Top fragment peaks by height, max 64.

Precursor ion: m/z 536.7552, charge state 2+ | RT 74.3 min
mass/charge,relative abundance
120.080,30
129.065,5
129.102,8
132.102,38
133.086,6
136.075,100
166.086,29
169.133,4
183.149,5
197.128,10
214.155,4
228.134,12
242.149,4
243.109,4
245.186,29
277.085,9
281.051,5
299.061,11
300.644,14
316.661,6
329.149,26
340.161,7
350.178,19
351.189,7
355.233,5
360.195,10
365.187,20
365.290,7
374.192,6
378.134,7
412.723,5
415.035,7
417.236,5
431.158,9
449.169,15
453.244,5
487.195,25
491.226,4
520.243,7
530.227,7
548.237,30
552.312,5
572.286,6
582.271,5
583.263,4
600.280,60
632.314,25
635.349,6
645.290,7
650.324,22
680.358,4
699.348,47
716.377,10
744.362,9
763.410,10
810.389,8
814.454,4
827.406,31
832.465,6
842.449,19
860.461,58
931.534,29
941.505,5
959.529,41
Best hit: M(ox)ETAVPVYF, firm, 99%
Molecular formula: C50H73N9O15S
Precursor mass error: +1.1 ppm
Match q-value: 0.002
Protein match: BOS complex subunit NCLN (NCLN, Q969V3)
Location: 137-145
Protein's organism: Homo sapiens
Precursor neutral mass: 1071.496 Da
Order not shown by the fragments: M1-E2
Fragment ions: 166.086 [y1], 329.149 [y2], 277.085 [b2], 378.134 [b3], 449.169 [b4], 548.237 [b5], 645.290 [b6], 744.362 [b7], 431.158 [b4-18], 530.227 [b5-18], 680.358 [b7-64], 520.243 [a5], 120.080 [Imm-F], 136.075 [Imm-Y]

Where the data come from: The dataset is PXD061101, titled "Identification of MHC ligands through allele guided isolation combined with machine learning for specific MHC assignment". organism=Homo sapiens. The peptides were not produced by a protease digestion step. The instrument was Q Exactive, and the fragmentation method was HCD.